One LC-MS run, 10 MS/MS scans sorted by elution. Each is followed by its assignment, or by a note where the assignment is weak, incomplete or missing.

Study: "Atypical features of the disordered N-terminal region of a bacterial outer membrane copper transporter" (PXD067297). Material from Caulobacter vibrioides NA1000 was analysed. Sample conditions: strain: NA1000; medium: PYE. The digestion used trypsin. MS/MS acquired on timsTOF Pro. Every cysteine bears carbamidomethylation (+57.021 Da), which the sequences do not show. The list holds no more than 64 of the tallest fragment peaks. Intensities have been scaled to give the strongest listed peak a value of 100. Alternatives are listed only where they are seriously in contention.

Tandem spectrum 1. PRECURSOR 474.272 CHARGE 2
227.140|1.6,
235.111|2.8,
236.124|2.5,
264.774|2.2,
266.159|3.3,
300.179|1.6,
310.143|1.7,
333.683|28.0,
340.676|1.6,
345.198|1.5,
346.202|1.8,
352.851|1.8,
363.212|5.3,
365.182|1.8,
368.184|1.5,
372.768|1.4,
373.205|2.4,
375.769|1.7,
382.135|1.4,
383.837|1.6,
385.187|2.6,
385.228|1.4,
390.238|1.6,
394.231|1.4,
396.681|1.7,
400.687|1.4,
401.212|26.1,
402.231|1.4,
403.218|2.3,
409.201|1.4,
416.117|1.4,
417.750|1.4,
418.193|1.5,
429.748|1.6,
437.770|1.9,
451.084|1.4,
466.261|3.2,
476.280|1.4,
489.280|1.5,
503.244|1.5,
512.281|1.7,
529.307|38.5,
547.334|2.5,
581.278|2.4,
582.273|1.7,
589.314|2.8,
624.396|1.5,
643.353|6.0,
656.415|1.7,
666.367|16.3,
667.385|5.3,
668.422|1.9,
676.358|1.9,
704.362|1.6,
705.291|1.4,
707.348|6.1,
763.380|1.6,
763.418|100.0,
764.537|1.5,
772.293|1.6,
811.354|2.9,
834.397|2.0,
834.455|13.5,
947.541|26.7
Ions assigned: 401.212 [y3 +PER], 529.307 [y4 +K], 666.367 [y5 +H], 333.683 [y5^2+], 763.418 [y6 +P], 834.455 [y7 +A], 547.334 [b5], 512.281 [y4-NH3], 373.205 [y6-H2O^2+], 947.541 [parent], 266.159 [int HK], 363.212 [int PHK]
Possible peptides:
1. LAPHKPER: 0.99
Chemical formula: C42H70N14O11
Monoisotopic mass: 946.5348 Da
Intensity explained: 72%
Bonds covered: 5 of 7
Protein match: phosphoenolpyruvate--protein phosphotransferase (ptsP, A0A0H3C823)
Organism: Caulobacter vibrioides

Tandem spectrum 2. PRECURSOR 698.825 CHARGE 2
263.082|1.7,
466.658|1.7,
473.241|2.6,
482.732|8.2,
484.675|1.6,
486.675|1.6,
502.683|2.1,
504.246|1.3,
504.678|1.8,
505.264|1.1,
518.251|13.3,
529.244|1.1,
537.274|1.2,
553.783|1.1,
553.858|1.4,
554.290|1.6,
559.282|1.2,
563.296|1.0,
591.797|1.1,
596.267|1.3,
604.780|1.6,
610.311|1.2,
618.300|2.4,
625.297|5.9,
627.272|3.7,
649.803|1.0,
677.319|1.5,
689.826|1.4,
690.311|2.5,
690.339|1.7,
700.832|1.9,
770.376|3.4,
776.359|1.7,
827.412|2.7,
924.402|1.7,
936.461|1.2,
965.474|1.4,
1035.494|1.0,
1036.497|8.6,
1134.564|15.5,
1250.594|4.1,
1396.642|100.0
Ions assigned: 263.082 [y2 +DE], 627.272 [y6], 924.402 [y9 +PAE], 604.780 [y11^2+ +QR], 473.241 [b4], 770.376 [b7 +PAE], 482.732 [b9^2+ +GH], 1035.494 [b10 +A], 518.251 [b10^2+], 1134.564 [b11 +V], 625.297 [b12^2+ +D], 596.267 [y11-NH3^2+], 689.826 [parent-H2O^2+], 690.311 [parent-NH3^2+], 1396.642 [parent]
Possible peptides:
1. TSQRPAEGHAVDE: 0.99
Chemical formula: C56H89N19O23
Monoisotopic mass: 1395.6379 Da
Intensity explained: 77%
Bonds covered: 7 of 12
Protein match: Inosine-uridine nucleoside N-ribohydrolase (CCNA_02005, A0A0H3C7Y5)
Organism: Caulobacter vibrioides

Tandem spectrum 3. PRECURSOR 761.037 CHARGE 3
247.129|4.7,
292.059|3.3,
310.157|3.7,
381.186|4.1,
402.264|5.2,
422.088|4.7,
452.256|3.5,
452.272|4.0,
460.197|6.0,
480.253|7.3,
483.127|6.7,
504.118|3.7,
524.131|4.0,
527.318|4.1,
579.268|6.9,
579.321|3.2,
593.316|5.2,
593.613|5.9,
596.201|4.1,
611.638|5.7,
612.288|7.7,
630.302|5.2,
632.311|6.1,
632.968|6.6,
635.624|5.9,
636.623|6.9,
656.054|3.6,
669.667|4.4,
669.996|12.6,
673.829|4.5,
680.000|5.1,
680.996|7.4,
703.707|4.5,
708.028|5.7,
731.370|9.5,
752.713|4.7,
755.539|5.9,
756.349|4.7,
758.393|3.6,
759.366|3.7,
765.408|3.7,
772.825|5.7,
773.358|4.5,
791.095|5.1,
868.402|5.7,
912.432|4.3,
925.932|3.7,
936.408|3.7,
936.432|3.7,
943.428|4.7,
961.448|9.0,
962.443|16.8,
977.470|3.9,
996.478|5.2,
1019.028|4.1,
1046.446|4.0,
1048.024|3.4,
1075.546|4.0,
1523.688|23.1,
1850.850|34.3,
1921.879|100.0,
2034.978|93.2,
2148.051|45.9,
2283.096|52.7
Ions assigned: -
Possible peptides: unassigned

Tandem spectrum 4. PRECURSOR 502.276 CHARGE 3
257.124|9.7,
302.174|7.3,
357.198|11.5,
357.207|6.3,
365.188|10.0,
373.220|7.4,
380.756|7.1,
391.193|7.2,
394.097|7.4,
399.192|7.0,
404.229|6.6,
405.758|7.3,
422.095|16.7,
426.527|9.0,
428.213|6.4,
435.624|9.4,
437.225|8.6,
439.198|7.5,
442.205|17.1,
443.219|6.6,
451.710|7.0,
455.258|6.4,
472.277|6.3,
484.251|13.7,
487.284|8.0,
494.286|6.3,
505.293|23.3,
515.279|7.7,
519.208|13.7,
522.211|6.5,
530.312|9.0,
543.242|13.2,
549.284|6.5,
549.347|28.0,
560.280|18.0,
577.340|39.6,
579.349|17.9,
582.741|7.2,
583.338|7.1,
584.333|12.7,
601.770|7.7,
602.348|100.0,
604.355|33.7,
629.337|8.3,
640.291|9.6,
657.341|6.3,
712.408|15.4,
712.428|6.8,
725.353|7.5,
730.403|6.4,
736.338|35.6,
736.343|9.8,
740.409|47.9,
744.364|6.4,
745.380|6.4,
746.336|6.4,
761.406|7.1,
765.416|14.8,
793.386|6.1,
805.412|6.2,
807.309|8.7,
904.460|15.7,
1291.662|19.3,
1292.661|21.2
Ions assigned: 505.293 [y5], 602.348 [y6 +P], 765.416 [y7 +Y], 1292.661 [y12], 577.340 [b6], 740.409 [b7 +Y], 487.284 [y5-H2O], 584.333 [y6-H2O], 549.347 [a6], 712.408 [a7], 391.193 [int GGLY]
Possible peptides:
1. VIHGGLYYPTGSLK: 0.90
Chemical formula: C71H109N17O19
Monoisotopic mass: 1503.8086 Da
Intensity explained: 38%
Bonds covered: 5 of 13
Protein match: Aminobutyraldehyde dehydrogenase (CCNA_03278, A0A0H3CB81)
Organism: Caulobacter vibrioides

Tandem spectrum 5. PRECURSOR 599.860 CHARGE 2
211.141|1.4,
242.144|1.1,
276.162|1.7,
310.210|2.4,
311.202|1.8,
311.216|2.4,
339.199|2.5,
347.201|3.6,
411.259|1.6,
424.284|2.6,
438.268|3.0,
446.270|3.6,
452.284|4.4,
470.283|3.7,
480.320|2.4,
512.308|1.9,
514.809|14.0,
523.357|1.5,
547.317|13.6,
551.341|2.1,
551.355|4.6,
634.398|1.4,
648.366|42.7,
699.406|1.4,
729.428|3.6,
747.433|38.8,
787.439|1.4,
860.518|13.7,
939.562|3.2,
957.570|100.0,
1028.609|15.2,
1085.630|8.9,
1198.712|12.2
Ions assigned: 276.162 [y2 +TR], 347.201 [y3 +A], 446.270 [y4 +V], 547.317 [y5 +T], 648.366 [y6 +T], 747.433 [y7 +V], 860.518 [y8 +I], 957.570 [y9 +P], 1028.609 [y10 +A], 514.809 [y10^2+], 1085.630 [y11 +G], 339.199 [b4], 452.284 [b5 +I], 551.355 [b6 +V], 729.428 [y7-H2O], 939.562 [y9-H2O], 470.283 [y9-H2O^2+], 634.398 [b7-H2O], 523.357 [a6], 1198.712 [parent], 211.141 [int PI], 310.210 [int PIV], 411.259 [int PIVT], 512.308 [int PIVTT]
Possible peptides:
1. IGAPIVTTVATR: 0.99
Chemical formula: C53H95N15O16
Monoisotopic mass: 1197.7081 Da
Intensity explained: 94%
Bonds covered: 10 of 11
Protein match: Ferrous iron transport protein B (CCNA_00749, A0A0H3C5G5)
Organism: Caulobacter vibrioides

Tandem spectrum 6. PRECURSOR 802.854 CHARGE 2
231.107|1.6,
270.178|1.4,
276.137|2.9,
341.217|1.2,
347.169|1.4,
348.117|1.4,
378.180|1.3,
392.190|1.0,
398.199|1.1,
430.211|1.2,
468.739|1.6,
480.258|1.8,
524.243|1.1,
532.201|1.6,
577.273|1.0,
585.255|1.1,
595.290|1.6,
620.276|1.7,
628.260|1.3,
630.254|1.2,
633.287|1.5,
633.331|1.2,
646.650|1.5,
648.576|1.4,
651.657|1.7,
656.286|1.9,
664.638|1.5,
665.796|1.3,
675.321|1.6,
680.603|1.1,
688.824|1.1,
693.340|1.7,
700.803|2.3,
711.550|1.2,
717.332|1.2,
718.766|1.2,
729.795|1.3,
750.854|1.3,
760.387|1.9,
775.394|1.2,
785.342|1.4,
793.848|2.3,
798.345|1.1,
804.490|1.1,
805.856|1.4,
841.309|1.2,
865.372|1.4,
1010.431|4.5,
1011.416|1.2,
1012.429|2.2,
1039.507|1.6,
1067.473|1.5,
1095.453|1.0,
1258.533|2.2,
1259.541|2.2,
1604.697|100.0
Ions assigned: 760.387 [y8], 1010.431 [y10 +PD[Cation:K]], 700.803 [y14^2+], 276.137 [b3 +GFA], 347.169 [b4 +A], 595.290 [b6 +FT], 1258.533 [b13], 656.286 [y13-H2O^2+], 577.273 [b6-H2O], 793.848 [parent-H2O^2+], 1259.541 [b13 13C]
Possible peptides:
1. GFAAFTPDEAAAAAEK plus a potassium ion in place of a proton (+37.956 Da), site not determined: 0.40

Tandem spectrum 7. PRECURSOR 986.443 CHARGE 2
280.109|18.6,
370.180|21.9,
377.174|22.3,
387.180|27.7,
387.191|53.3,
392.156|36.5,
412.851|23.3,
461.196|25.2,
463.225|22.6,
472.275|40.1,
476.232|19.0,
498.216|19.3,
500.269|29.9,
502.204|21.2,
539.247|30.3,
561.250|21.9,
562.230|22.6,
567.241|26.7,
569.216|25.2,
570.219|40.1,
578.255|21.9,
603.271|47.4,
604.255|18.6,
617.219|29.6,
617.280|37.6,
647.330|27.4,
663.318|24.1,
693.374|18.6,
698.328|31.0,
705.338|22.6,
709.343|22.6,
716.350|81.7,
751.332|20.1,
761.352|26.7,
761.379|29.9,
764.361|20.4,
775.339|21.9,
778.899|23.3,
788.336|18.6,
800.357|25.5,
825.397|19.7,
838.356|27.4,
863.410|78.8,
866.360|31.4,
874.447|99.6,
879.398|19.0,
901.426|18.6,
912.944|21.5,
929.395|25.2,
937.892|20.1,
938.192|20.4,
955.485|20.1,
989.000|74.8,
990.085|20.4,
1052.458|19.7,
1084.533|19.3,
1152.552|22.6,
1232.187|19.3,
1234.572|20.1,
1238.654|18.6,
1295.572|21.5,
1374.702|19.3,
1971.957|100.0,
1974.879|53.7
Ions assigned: 392.156 [y3 +NVC], 1052.458 [y10], 387.191 [b4], 500.269 [b5 +I], 716.350 [b7 +DT], 863.410 [b8 +F], 698.328 [b7-H2O], 472.275 [a5]
Possible peptides:
1. VTDAIDTFGGGTANLM[Oxidation]NVC: 0.75

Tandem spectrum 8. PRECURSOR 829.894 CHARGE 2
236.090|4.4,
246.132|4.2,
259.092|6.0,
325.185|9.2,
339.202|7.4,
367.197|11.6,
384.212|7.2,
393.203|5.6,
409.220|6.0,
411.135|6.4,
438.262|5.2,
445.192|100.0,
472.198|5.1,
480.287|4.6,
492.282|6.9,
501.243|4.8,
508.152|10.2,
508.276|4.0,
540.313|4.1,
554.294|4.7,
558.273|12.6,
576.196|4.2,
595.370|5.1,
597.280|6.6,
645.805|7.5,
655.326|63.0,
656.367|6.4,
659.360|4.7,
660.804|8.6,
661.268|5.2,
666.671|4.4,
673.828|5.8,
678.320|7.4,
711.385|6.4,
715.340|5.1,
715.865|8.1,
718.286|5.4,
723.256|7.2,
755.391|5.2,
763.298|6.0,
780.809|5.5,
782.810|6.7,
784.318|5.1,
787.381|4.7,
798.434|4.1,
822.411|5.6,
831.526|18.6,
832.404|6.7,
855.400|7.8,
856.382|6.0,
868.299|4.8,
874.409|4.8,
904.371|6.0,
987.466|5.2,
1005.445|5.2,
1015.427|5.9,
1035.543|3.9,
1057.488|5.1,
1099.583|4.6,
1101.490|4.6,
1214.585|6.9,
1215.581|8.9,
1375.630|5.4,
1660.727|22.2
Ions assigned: 445.192 [y4], 558.273 [y5 +L], 655.326 [y6 +P], 1101.490 [b10], 1214.585 [b11 +L], 259.092 [y2-H2O], 367.197 [b4-NH3], 855.400 [b8-H2O], 856.382 [b8-NH3], 508.152 [int DCTM], 508.276 [int PLPAE], 1215.581 [b11 13C]
Possible peptides:
1. NVAVIDCTMPLPAEE: 0.60

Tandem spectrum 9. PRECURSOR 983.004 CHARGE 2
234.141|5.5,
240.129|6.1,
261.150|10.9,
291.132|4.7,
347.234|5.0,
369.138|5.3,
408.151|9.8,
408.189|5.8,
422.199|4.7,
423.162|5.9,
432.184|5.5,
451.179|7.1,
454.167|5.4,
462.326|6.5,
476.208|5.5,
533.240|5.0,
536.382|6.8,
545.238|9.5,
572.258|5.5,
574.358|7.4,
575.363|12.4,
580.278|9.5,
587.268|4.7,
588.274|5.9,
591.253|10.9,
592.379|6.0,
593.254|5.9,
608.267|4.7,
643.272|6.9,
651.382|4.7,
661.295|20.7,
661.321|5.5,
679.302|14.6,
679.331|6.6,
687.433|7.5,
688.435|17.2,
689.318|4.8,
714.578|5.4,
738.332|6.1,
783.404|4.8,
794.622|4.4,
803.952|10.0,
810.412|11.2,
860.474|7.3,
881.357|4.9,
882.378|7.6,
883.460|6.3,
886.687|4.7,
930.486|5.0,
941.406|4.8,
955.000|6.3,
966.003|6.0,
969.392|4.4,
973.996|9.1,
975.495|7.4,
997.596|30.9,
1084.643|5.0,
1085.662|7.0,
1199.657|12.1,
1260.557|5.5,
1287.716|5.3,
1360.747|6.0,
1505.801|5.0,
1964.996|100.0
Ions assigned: 234.141 [y2 +SK], 347.234 [y3 +I], 574.358 [y5 +NL], 687.433 [y6 +I], 997.596 [y10], 1084.643 [y11 +S], 1199.657 [y12 +N[Deamidated]], 608.267 [b7], 679.302 [b8 +A], 881.357 [b10 +SN[Deamidated]], 661.295 [b8-H2O], 1260.557 [b15-H2O], 973.996 [parent-H2O^2+], 1964.996 [parent]
Possible peptides:
1. GGSASTFASN[Deamidated]SPGGVINLISK: 0.45
2. GGSASTFASN[Deamidated]SPGGVINLLSK: 0.45
The I/L forms fit the peaks equally well.

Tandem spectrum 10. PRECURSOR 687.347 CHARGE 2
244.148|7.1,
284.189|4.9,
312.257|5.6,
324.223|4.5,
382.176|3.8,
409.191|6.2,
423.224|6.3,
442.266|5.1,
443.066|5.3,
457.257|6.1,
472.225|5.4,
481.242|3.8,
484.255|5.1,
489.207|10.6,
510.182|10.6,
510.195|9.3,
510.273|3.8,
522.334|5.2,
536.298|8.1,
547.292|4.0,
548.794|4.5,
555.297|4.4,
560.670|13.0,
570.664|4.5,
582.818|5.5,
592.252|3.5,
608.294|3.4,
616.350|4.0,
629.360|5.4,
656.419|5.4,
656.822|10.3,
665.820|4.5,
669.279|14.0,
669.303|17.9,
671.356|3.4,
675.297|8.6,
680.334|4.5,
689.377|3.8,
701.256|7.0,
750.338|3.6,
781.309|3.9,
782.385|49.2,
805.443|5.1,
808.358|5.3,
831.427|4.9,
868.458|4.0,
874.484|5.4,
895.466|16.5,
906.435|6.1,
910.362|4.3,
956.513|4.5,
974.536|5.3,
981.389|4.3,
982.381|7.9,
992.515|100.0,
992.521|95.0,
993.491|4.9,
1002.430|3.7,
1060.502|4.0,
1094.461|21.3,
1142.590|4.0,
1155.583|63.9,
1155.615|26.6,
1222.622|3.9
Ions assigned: 669.303 [y6], 782.385 [y7 +L], 895.466 [y8 +I], 992.521 [y9 +P], 1155.583 [y10 +Y], 382.176 [b3 +AFY], 484.255 [int PILC]
Possible peptides:
1. AFYPILCGSAFK: 0.90
Chemical formula: C66H96N14O16S
Monoisotopic mass: 1372.6849 Da
Intensity explained: 36%
Bonds covered: 5 of 11
Protein match: Elongation factor G (fusA, B8H414)
Organism: Caulobacter vibrioides